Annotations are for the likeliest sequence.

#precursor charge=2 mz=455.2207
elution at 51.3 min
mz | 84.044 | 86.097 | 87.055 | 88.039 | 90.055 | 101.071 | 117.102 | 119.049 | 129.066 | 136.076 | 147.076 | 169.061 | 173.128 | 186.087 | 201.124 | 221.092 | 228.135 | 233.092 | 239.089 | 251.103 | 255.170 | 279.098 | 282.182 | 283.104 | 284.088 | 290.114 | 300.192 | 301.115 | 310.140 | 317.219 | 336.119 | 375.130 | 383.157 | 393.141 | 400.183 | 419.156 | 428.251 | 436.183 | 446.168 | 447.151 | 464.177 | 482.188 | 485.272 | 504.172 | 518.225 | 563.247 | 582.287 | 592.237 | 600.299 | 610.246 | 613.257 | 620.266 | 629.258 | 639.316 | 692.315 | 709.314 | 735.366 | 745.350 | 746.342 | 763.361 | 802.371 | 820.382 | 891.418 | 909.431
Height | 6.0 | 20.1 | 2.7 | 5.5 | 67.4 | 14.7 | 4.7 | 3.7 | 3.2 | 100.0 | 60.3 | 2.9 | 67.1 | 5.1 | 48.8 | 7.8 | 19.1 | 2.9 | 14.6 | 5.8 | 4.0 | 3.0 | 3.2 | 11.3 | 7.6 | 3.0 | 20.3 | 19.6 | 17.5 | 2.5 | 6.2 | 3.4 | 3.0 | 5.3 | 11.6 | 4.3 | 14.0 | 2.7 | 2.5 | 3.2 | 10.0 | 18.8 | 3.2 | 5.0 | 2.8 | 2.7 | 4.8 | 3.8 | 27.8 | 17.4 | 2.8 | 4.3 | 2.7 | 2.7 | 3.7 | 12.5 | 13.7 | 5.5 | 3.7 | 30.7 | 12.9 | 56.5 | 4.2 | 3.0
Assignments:
84.044 → immonium Q-17
86.097 → immonium L/I
88.039 → immonium D
90.055 → y1
101.071 → immonium Q
129.066 → y2-18
136.076 → immonium Y
147.076 → y2
173.128 → a2
186.087 → QG internal
201.124 → b2
221.092 → YG internal
228.135 → VQ internal
251.103 → DY-28 internal
279.098 → DY internal
282.182 → b3-18
300.192 → b3
301.115 → QGD internal
310.140 → y3
336.119 → GDY internal
393.141 → GDYG internal
400.183 → VQGD internal
428.251 → b4
464.177 → y5-18
482.188 → y5
485.272 → b5
582.287 → b6-18
592.237 → y6-18
600.299 → b6
610.246 → y6
709.314 → y7
735.366 → a7
745.350 → b7-18
746.342 → b7-17
763.361 → b7
802.371 → b8-18
820.382 → b8
909.431 → p
Proposed peptide: SLVQGDYGA, probability 99%
Modifications: none
Chemical formula: C39H60N10O15
Monoisotopic mass: 908.4240 Da
Matched intensity: 87%
Cleavages seen: 7 of 8
Source protein: POU domain, class 3, transcription factor 2 (POU3F2, P20265)
Protein positions: 39-47
Organism: Homo sapiens
Observed mass: 908.427 Da
Order not shown by the fragments: S1-L2

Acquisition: Origin (species): Homo sapiens. Experimental condition: run type: fraction series; strain: SK-N-MC expressing HLA-A*02:01; material: cells; health: Ewing sarcoma; treatment: untreated; extract: HLA class I peptides (bb7.2 immunoprecipitation); fraction: 3. The peptides were analyzed without enzymatic digestion. Which instrument? Orbitrap Fusion.